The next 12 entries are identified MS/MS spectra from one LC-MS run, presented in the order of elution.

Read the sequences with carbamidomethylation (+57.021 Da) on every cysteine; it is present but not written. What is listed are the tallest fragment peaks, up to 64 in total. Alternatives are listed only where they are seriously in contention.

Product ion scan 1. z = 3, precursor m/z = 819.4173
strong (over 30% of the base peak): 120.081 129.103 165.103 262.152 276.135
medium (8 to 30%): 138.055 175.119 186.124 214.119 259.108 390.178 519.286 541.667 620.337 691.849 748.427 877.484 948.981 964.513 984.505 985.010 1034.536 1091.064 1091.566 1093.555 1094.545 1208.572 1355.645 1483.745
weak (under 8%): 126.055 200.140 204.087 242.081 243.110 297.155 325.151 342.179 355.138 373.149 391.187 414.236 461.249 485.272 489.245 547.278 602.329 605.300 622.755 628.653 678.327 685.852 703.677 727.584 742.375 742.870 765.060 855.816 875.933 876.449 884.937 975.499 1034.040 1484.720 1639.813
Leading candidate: FQNVAKEGVKFDESEKTKESR - secure
Cleavages seen: 18 of 20
Taxon: Homo sapiens
Fragment ions:
- 175.119: y1
- 262.152: y2
- 391.187: y3
- 519.286: y4
- 620.337: y5
- 748.427: y6
- 877.484: y7
- 964.513: y8
- 1093.555: y9
- 547.278: y9++
- 1208.572: y10
- 1355.645: y11
- 678.327: y11++
- 1483.745: y12
- 742.375: y12++
- 1639.813: y14
- 884.937: y15++
- 948.981: y16++
- 984.505: y17++
- 1034.040: y18++
- 1091.064: y19++
- 276.135: b2
- 390.178: b3
- 489.245: b4
- 602.329: y5-H2O
- 875.933: y15-H2O++
- 975.499: y17-H2O++
- 259.108: b2-NH3
- 373.149: b3-NH3
- 461.249: a4
- 186.124: internal NV-CO
- 200.140: internal AK
- 214.119: internal NV
- 243.110: internal QN
- 342.179: internal QNV
- 414.236: internal KEGV
- 120.081: immonium F
- 742.870: y12++ isotope
- 985.010: y17++ isotope
- 1034.536: y18++ isotope
- 1091.566: y19++ isotope

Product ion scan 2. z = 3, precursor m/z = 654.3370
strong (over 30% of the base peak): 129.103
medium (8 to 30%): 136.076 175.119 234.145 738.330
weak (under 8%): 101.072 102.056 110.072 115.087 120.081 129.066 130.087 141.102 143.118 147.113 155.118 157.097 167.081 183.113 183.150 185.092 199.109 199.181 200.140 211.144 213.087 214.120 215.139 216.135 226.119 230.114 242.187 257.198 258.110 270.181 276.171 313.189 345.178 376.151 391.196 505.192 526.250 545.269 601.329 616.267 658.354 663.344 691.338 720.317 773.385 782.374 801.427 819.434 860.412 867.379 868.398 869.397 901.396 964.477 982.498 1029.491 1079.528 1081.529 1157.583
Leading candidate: LKGVGDSFKKYPDYESK - secure
Cleavages seen: 9 of 16
Taxon: Homo sapiens
Fragment ions:
- 147.113: y1
- 234.145: y2
- 526.250: y4
- 738.330: y6
- 901.396: y7
- 1029.491: y8
- 1157.583: y9
- 782.374: y13++
- 860.412: y15++
- 242.187: b2
- 129.103: y1-H2O
- 130.087: y1-NH3
- 216.135: y2-H2O
- 345.178: y3-H2O
- 720.317: y6-H2O
- 141.102: b3-H2O++
- 214.120: internal GVG
- 376.151: internal YPD
- 505.192: internal PDYE
- 102.056: immonium E
- 120.081: immonium F
- 136.076: immonium Y

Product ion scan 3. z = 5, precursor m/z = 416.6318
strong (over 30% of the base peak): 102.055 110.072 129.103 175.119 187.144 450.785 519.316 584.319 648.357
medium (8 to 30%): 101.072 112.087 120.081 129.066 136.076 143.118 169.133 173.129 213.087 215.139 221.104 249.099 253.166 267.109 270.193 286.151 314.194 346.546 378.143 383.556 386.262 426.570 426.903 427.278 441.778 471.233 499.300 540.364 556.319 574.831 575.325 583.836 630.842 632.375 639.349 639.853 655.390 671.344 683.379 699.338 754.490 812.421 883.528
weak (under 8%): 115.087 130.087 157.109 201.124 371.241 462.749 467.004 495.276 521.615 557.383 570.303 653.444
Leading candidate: TLREQGVEEHETLLLRR - secure
Cleavages seen: 9 of 16
Taxon: Homo sapiens
Fragment ions:
- 175.119: y1
- 557.383: y4
- 386.262: y6++
- 450.785: y7++
- 519.316: y8++
- 346.546: y8+++
- 583.836: y9++
- 648.357: y10++
- 570.303: y14+++
- 215.139: b2
- 371.241: b3
- 157.109: y1-H2O
- 314.194: y2-NH3
- 427.278: y3-NH3
- 540.364: y4-NH3
- 653.444: y5-NH3
- 754.490: y6-NH3
- 883.528: y7-NH3
- 441.778: y7-H2O++
- 574.831: y9-H2O++
- 575.325: y9-NH3++
- 639.349: y10-H2O++
- 639.853: y10-NH3++
- 187.144: a2
- 249.099: internal EH-H2O
- 267.109: internal EH
- 270.193: internal LR
- 286.151: internal RE
- 471.233: internal REQG
- 101.072: immonium Q
- 102.055: immonium E
- 110.072: immonium H
- 112.087: immonium R-NH3

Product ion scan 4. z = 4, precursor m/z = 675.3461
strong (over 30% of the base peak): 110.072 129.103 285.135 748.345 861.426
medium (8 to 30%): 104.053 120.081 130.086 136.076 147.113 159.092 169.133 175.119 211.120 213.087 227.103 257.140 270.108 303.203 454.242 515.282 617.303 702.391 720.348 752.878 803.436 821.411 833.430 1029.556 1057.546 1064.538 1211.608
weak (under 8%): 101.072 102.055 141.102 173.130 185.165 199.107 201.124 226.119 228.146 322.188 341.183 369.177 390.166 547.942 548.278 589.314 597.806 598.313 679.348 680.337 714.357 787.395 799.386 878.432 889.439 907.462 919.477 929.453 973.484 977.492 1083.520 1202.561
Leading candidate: ARPEYMLPVHFYGRVEHTPDGVK - secure
Cleavages seen: 13 of 22
Taxon: Homo sapiens
Fragment ions:
- 147.113: y1
- 303.203: y3
- 515.282: y5
- 679.348: y12++
- 821.411: y14++
- 547.942: y14+++
- 919.477: y16++
- 228.146: b2
- 454.242: b4
- 617.303: b5
- 748.345: b6
- 861.426: b7
- 1057.546: b9
- 597.806: b10++
- 752.878: b12++
- 973.484: b16++
- 799.386: b20+++
- 129.103: y1-H2O
- 130.086: y1-NH3
- 598.313: y6-H2O
- 211.120: b2-NH3
- 589.314: a5
- 720.348: a6
- 833.430: a7
- 1029.556: a9
- 199.107: internal TP
- 213.087: internal PD
- 227.103: internal PE
- 257.140: internal HF-CO
- 270.108: internal PDG
- 285.135: internal HF
- 369.177: internal PDGV
- 390.166: internal PEY
- 102.055: immonium E
- 104.053: immonium M
- 110.072: immonium H
- 120.081: immonium F
- 136.076: immonium Y
- 548.278: y14+++ isotope

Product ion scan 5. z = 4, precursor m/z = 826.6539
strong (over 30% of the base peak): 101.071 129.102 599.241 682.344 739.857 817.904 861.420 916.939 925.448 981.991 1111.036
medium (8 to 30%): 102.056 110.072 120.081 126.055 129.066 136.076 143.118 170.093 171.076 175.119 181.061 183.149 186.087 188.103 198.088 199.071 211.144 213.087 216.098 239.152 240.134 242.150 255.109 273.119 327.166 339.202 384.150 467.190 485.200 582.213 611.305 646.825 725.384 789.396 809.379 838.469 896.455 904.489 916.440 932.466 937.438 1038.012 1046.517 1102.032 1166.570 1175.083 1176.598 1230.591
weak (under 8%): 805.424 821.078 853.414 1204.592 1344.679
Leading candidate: QSGQTDPLQKEELQSGVDAANSAAQQYQRR - secure
Cleavages seen: 16 of 29
Taxon: Homo sapiens
Fragment ions:
- 175.119: y1
- 611.305: y10++
- 646.825: y11++
- 682.344: y12++
- 739.857: y13++
- 789.396: y14++
- 817.904: y15++
- 861.420: y16++
- 925.448: y17++
- 981.991: y18++
- 1046.517: y19++
- 1111.036: y20++
- 1175.083: y21++
- 896.455: y24+++
- 216.098: b2
- 273.119: b3
- 932.466: y7-NH3
- 1204.592: y10-NH3
- 916.440: y17-H2O++
- 916.939: y17-NH3++
- 1102.032: y20-H2O++
- 1166.570: y21-NH3++
- 1230.591: y22-NH3++
- 198.088: b2-H2O
- 199.071: b2-NH3
- 255.109: b3-H2O
- 384.150: b4-NH3
- 485.200: b5-NH3
- 599.241: b6-H2O
- 809.379: b8-H2O
- 937.438: b9-H2O
- 101.071: a1
- 188.103: a2
- 183.149: internal PL-CO
- 186.087: internal GQ
- 211.144: internal PL
- 213.087: internal DP
- 242.150: internal LQ
- 339.202: internal PLQ
- 725.384: internal PLQKEE
- 102.056: immonium E
- 136.076: immonium Y

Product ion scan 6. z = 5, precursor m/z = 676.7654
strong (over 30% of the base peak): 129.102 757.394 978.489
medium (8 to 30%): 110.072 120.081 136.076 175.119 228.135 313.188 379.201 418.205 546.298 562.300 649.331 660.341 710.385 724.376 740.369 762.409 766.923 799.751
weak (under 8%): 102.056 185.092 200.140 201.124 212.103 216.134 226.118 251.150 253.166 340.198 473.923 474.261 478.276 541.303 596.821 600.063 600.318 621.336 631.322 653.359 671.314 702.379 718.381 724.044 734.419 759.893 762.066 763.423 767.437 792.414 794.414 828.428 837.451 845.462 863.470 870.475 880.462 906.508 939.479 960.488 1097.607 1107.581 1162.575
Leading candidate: IRYESLTDPSKLDSGKELHINLIPNKQDR - secure
Cleavages seen: 18 of 28
Taxon: Homo sapiens
Fragment ions:
- 175.119: y1
- 418.205: y3
- 546.298: y4
- 660.341: y5
- 757.394: y6
- 379.201: y6++
- 870.475: y7
- 1097.607: y9
- 562.300: b4
- 649.331: b5
- 762.409: b6
- 863.470: b7
- 978.489: b8
- 1162.575: b10
- 702.379: b12++
- 759.893: b13++
- 960.488: b17++
- 724.044: b19+++
- 799.751: b21+++
- 837.451: b22+++
- 740.369: y6-NH3
- 253.166: b2-NH3
- 631.322: b5-H2O
- 621.336: a5
- 734.419: a6
- 185.092: internal PS
- 200.140: internal IN-CO
- 201.124: internal SL
- 212.103: internal PN
- 216.134: internal SK
- 228.135: internal IN
- 251.150: internal LH
- 313.188: internal PSK
- 340.198: internal PNK
- 478.276: internal LHIN
- 102.056: immonium E
- 110.072: immonium H
- 136.076: immonium Y
- 724.376: b19+++ isotope

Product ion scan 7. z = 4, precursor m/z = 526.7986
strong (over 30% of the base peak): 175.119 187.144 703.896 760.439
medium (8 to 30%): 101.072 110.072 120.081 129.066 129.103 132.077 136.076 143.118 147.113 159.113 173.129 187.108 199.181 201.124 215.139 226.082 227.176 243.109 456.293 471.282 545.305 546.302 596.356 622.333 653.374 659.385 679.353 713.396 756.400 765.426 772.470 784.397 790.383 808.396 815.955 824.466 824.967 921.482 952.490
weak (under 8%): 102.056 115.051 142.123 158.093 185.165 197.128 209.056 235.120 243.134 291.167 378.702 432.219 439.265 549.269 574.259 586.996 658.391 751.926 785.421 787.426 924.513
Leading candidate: TLNQQLTNHIRESLPALR - secure
Cleavages seen: 9 of 17
Taxon: Homo sapiens
Fragment ions:
- 175.119: y1
- 456.293: y4
- 471.282: y8++
- 596.356: y10++
- 653.374: y11++
- 703.896: y12++
- 760.439: y13++
- 824.466: y14++
- 215.139: b2
- 158.093: y1-NH3
- 439.265: y4-NH3
- 751.926: y13-NH3++
- 815.955: y14-NH3++
- 197.128: b2-H2O
- 187.144: a2
- 101.072: immonium Q
- 102.056: immonium E
- 110.072: immonium H
- 824.967: y14++ isotope

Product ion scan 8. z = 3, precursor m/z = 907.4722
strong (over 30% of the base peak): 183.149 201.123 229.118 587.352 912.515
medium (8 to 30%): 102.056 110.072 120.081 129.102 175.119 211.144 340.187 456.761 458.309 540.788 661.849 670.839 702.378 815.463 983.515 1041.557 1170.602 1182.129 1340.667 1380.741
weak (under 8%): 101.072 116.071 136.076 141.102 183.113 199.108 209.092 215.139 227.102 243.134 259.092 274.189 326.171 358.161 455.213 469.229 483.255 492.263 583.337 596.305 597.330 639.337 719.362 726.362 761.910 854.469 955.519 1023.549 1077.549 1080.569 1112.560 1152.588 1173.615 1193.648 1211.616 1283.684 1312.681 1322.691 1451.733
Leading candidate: DLEPLKRTEEEPLEEPLDEALVR - secure
Cleavages seen: 15 of 22
Taxon: Homo sapiens
Fragment ions:
- 175.119: y1
- 274.189: y2
- 458.309: y4
- 587.352: y5
- 702.378: y6
- 815.463: y7
- 912.515: y8
- 456.761: y8++
- 1041.557: y9
- 1170.602: y10
- 1283.684: y11
- 1380.741: y12
- 1182.129: y20++
- 229.118: b2
- 358.161: b3
- 455.213: b4
- 1211.616: b10
- 1340.667: b11
- 670.839: b11++
- 719.362: b12++
- 1023.549: y9-H2O
- 1152.588: y10-H2O
- 1173.615: y20-NH3++
- 340.187: b6-NH3++
- 201.123: a2
- 1312.681: a11
- 183.149: internal PL-CO
- 199.108: internal EP-CO
- 209.092: internal EP-H2O
- 211.144: internal PL
- 215.139: internal LE-CO
- 227.102: internal EP
- 243.134: internal LE
- 259.092: internal EE
- 326.171: internal PLD
- 469.229: internal EEPL
- 639.337: internal PLDEAL
- 102.056: immonium E

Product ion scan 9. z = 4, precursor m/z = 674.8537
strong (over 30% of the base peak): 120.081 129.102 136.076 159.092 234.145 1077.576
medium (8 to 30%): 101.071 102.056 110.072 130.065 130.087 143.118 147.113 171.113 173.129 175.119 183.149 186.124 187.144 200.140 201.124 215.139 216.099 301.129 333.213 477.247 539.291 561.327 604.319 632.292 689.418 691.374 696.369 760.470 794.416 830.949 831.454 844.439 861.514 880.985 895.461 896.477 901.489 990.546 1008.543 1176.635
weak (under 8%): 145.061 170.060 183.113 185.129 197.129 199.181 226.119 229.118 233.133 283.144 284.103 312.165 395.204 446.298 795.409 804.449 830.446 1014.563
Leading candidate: IGSGKFTLSGGNWNTVSETAKDLVSK - secure
Cleavages seen: 15 of 25
Taxon: Homo sapiens
Fragment ions:
- 147.113: y1
- 234.145: y2
- 333.213: y3
- 446.298: y4
- 561.327: y5
- 689.418: y6
- 760.470: y7
- 861.514: y8
- 990.546: y9
- 1077.576: y10
- 539.291: y10++
- 1176.635: y11
- 696.369: y13++
- 171.113: b2
- 691.374: b7
- 804.449: b8
- 129.102: y1-H2O
- 130.087: y1-NH3
- 215.139: y4-NH3++
- 143.118: a2
- 102.056: immonium E
- 120.081: immonium F
- 159.092: immonium W

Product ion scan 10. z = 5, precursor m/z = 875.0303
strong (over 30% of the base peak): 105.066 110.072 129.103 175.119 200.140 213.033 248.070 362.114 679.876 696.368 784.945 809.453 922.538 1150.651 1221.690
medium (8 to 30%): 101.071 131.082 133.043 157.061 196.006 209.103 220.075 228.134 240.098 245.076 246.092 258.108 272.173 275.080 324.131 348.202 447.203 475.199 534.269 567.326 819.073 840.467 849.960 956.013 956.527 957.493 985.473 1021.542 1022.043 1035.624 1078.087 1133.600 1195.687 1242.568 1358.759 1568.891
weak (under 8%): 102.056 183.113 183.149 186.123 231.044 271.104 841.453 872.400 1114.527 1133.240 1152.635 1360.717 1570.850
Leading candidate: SCNLDEQQELVERDDEKQLMNVEPIHADILLETYKR - probable
Cleavages seen: 15 of 35
Taxon: Homo sapiens
Fragment ions:
- 175.119: y1
- 567.326: y4
- 696.368: y5
- 809.453: y6
- 922.538: y7
- 1035.624: y8
- 1150.651: y9
- 1221.690: y10
- 679.876: y11++
- 1568.891: y13
- 784.945: y13++
- 1021.542: y17++
- 1078.087: y18++
- 248.070: b2
- 362.114: b3
- 475.199: b4
- 840.467: y14-H2O++
- 220.075: a2
- 447.203: a4
- 200.140: internal NL-CO
- 209.103: internal HA
- 228.134: internal NL
- 240.098: internal EQ-H2O
- 245.076: internal DE
- 246.092: internal MN
- 258.108: internal EQ
- 275.080: internal CN
- 324.131: internal HAD
- 348.202: internal PIH
- 534.269: internal PIHAD
- 101.071: immonium Q
- 102.056: immonium E
- 110.072: immonium H
- 133.043: immonium C(cam)
- 1022.043: y17++ isotope

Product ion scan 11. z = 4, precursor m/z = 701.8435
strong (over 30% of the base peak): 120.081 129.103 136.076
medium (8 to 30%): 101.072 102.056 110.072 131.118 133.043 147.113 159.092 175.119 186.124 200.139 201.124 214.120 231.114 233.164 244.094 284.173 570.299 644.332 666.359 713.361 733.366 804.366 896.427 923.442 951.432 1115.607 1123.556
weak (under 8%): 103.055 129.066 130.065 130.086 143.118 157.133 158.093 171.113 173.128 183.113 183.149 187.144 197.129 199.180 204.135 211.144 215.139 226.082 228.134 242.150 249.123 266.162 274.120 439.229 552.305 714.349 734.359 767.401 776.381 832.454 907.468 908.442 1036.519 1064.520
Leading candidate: TSRDLACFIQFENVNIYYGTQHK - probable
Cleavages seen: 10 of 22
Taxon: Homo sapiens
Fragment ions:
- 147.113: y1
- 284.173: y2
- 570.299: y5
- 733.366: y6
- 896.427: y7
- 1123.556: y9
- 644.332: b6
- 804.366: b7
- 951.432: b8
- 1064.520: b9
- 129.103: y1-H2O
- 130.086: y1-NH3
- 266.162: y2-H2O
- 923.442: a8
- 1036.519: a9
- 101.072: immonium Q
- 102.056: immonium E
- 110.072: immonium H
- 120.081: immonium F
- 133.043: immonium C(cam)
- 136.076: immonium Y

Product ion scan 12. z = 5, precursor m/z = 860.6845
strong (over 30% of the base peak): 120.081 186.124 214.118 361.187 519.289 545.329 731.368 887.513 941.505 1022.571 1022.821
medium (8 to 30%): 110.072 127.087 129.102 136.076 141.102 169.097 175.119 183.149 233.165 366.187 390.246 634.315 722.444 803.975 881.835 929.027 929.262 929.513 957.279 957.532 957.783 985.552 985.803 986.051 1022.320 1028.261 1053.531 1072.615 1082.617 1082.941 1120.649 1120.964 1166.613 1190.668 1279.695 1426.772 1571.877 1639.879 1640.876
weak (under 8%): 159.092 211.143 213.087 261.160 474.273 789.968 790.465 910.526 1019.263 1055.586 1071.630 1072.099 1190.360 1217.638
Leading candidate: NVFIIGATNRPDIIDPAILRPGRLDQLIYIPLPDEKSR - probable
Cleavages seen: 14 of 37
Taxon: Homo sapiens
Fragment ions:
- 175.119: y1
- 390.246: y3
- 519.289: y4
- 634.315: y5
- 731.368: y6
- 366.187: y6++
- 941.505: y8
- 1571.877: y13
- 1055.586: y18++
- 887.513: y23+++
- 214.118: b2
- 361.187: b3
- 474.273: b4
- 1639.879: b15
- 1028.261: b28+++
- 1082.617: b29+++
- 1190.360: b32+++
- 186.124: a2
- 141.102: internal PA-CO
- 169.097: internal PA
- 183.149: internal IP-CO
- 211.143: internal IP
- 213.087: internal PD
- 233.165: internal FI-CO
- 261.160: internal FI
- 120.081: immonium F
- 136.076: immonium Y
- 1640.876: b15 isotope

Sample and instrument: Source organism: Homo sapiens. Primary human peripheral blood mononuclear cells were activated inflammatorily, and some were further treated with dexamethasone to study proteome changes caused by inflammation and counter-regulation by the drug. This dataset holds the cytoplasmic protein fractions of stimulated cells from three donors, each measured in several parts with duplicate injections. Cleaved with trypsin. MS2 fragmentation method: HCD.